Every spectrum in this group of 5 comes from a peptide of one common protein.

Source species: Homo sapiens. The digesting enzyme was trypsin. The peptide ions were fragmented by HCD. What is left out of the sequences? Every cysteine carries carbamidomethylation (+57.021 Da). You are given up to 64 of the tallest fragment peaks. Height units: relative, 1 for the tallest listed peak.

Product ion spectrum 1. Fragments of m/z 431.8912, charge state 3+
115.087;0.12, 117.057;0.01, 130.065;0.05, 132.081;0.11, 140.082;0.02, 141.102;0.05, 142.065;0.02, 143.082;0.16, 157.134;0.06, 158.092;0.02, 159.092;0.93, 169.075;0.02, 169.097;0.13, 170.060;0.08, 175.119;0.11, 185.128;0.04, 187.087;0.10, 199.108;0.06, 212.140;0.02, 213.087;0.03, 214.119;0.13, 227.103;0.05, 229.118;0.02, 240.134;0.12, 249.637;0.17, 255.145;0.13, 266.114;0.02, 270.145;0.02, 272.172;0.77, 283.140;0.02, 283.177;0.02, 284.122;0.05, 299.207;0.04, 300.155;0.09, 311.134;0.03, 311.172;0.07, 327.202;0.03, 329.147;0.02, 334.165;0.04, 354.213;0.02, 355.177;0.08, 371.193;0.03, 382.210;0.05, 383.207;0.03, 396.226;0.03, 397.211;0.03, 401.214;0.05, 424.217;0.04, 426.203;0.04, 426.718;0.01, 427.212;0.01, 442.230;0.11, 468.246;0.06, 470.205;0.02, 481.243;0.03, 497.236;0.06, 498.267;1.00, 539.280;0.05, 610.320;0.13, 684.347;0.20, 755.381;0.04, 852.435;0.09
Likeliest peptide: AAALDPAWPEPR, 99%
Assigned peaks:
175.119	y1
272.172	y2
401.214	y3
498.267	y4
249.637	y4++
684.347	y5
755.381	y6
852.435	y7
426.718	y7++
143.082	b2
214.119	b3
327.202	b4
442.230	b5
539.280	b6
610.320	b7
158.092	y1-NH3
255.145	y2-NH3
383.207	y3-H2O
481.243	y4-NH3
334.165	y5-NH3++
424.217	b5-H2O
115.087	a2
299.207	a4
141.102	int(PA-CO)
157.134	int(AL-CO)
169.097	int(PA)
185.128	int(AL)
199.108	int(PE-CO)
213.087	int(DP)
227.103	int(PE)
229.118	int(LD)
284.122	int(DPA)
300.155	int(ALD)
355.177	int(PAW)
371.193	int(AALD)
397.211	int(ALDP)
470.205	int(DPAW)
159.092	immonium W

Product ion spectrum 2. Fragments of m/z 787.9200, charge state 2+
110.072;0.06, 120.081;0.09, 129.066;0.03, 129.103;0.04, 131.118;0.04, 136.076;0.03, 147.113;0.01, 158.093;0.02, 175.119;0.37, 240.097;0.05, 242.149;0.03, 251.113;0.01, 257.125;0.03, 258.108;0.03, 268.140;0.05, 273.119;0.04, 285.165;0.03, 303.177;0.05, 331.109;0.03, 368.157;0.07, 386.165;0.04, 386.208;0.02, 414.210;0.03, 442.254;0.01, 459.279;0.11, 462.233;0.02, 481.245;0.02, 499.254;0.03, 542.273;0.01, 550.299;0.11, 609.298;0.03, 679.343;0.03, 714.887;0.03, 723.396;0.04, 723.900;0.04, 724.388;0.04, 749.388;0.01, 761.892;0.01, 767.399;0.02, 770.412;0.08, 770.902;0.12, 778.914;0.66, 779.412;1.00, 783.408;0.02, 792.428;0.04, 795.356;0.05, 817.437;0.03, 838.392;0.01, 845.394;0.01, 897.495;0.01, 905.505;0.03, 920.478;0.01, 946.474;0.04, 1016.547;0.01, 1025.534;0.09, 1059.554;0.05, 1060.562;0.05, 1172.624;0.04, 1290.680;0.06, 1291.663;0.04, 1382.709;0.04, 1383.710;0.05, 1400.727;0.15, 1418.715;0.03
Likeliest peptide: QREQQLLEFLDR, 99%
Assigned peaks:
175.119	y1
550.299	y4
679.343	y5
792.428	y6
905.505	y7
1290.680	y10
723.900	y11++
285.165	b2
414.210	b3
542.273	b4
783.408	b6
1025.534	b8
1172.624	b9
1400.727	b11
158.093	y1-NH3
273.119	y2-NH3
1016.547	y8-NH3
714.887	y11-H2O++
268.140	b2-NH3
1382.709	b11-H2O
1383.710	b11-NH3
386.208	a3
778.914	prec-H2O++
779.412	prec-NH3++
240.097	int(EQ-H2O)
242.149	int(QL)
257.125	int(QQ)
258.108	int(EQ)
368.157	int(EQQ-H2O)
386.165	int(EQQ)
499.254	int(EQQL)
120.081	immonium F

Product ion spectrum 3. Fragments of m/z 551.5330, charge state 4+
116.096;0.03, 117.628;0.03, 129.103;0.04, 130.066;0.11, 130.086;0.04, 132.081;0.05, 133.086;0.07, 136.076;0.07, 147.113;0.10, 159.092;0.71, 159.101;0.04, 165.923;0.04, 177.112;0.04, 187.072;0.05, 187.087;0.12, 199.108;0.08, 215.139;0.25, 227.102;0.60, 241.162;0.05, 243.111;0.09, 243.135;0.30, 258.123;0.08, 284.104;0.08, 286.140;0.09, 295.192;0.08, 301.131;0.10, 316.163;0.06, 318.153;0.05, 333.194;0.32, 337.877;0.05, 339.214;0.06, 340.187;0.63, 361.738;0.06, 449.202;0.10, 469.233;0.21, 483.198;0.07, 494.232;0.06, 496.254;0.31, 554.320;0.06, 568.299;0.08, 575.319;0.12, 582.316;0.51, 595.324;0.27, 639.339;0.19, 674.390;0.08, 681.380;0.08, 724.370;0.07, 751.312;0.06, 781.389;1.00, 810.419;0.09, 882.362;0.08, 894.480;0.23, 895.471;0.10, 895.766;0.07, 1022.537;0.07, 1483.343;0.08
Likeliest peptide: LEPELVEAWNQLGEVYWK, 99%
Assigned peaks:
147.113	y1
333.194	y2
496.254	y3
595.324	y4
724.370	y5
781.389	y6
894.480	y7
1022.537	y8
243.135	b2
340.187	b3
469.233	b4
582.316	b5
681.380	b6
810.419	b7
129.103	y1-H2O
130.086	y1-NH3
316.163	y2-NH3
215.139	a2
554.320	a5
187.072	int(GE)
199.108	int(EP-CO)
227.102	int(EP)
243.111	int(NQ)
258.123	int(AW)
286.140	int(GEV)
301.131	int(WN)
449.202	int(GEVY)
568.299	int(PELVE)
639.339	int(PELVEA)
136.076	immonium Y
159.092	immonium W

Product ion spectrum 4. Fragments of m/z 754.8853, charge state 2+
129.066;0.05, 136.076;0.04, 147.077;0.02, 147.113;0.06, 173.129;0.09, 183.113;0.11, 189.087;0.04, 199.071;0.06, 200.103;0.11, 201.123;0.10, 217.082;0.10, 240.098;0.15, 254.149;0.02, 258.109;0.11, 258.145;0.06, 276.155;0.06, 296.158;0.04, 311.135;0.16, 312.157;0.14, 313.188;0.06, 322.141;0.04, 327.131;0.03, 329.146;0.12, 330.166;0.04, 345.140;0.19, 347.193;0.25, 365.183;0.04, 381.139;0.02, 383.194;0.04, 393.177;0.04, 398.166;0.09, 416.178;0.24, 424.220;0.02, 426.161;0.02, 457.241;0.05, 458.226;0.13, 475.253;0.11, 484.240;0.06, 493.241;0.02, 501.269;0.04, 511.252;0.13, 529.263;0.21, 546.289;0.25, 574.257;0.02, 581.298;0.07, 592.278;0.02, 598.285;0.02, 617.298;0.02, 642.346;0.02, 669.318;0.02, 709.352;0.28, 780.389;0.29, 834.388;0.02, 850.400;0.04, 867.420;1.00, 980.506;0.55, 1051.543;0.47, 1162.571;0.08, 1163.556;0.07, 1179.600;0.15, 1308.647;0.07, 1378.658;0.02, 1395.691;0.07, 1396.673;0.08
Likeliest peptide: ISQ[+0.9840]QALSAYAQAEK, 99%
Assigned peaks:
147.113	y1
276.155	y2
347.193	y3
475.253	y4
546.289	y5
709.352	y6
780.389	y7
867.420	y8
980.506	y9
1051.543	y10
1179.600	y11
1308.647	y12
201.123	b2
330.166	b3
458.226	b4
529.263	b5
642.346	b6
1162.571	b11
258.145	y2-H2O
457.241	y4-H2O
850.400	y8-NH3
581.298	y11-H2O++
1378.658	y13-NH3
183.113	b2-H2O
312.157	b3-H2O
511.252	b5-H2O
173.129	a2
501.269	a5
189.087	int(SQ[+0.9840]-CO)
199.071	int(SQ[+0.9840]-H2O)
200.103	int(QA)
217.082	int(SQ[+0.9840])
258.109	int(Q[+0.9840]Q)
313.188	int(QAL)
322.141	int(SAY)
327.131	int(SQ[+0.9840]Q-H2O)
329.146	int(Q[+0.9840]QA)
345.140	int(SQ[+0.9840]Q)
393.177	int(SAYA)
416.178	int(SQ[+0.9840]QA)
136.076	immonium Y

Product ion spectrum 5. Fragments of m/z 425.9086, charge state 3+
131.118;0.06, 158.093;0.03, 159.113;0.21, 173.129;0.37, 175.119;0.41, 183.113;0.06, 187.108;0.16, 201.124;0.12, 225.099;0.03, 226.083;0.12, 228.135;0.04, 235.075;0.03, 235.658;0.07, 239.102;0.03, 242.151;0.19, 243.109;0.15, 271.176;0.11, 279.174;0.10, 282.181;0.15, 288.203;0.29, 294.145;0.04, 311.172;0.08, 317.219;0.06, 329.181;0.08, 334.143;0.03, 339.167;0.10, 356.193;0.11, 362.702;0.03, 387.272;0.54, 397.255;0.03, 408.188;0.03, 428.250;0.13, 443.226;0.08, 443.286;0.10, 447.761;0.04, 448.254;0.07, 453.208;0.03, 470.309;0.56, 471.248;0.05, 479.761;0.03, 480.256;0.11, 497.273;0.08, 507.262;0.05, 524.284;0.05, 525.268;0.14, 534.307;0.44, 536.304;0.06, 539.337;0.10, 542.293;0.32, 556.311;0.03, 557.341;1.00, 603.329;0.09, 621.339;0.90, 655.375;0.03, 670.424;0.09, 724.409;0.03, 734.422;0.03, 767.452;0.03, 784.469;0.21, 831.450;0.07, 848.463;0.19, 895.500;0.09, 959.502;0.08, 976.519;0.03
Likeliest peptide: VSLQNLSM[+15.9949]VLR, 99%
Assigned peaks:
175.119	y1
288.203	y2
387.272	y3
534.307	y4
621.339	y5
311.172	y5++
734.422	y6
848.463	y7
976.519	y8
187.108	b2
428.250	b4
542.293	b5
655.375	b6
158.093	y1-NH3
271.176	y2-NH3
470.309	y4-CH4SO
557.341	y5-CH4SO
603.329	y5-H2O
279.174	y5-CH4SO++
670.424	y6-CH4SO
784.469	y7-CH4SO
959.502	y8-NH3
479.761	y8-H2O++
480.256	y8-NH3++
536.304	y9-H2O++
282.181	b3-H2O
524.284	b5-H2O
525.268	b5-NH3
159.113	a2
173.129	int(SL-CO)
183.113	int(SL-H2O)
201.124	int(SL)
228.135	int(NL)
235.075	int(SM[+15.9949])
242.151	int(LQ)
243.109	int(QN)
329.181	int(SLQ)
334.143	int(SM[+15.9949]V)
356.193	int(LQN)
443.226	int(SLQN)

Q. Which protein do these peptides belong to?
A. Tetratricopeptide repeat protein 5 (TTC5, Q8N0Z6).

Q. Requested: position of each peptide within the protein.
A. LEPELVEAWNQLGEVYWK (98-115), VSLQNLSMVLR (137-147), ISQQALSAYAQAEK (202-215), AAALDPAWPEPR (250-261), QREQQLLEFLDR (262-273).

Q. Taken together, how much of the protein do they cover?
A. Of 440 residues, they cover 67 (15%).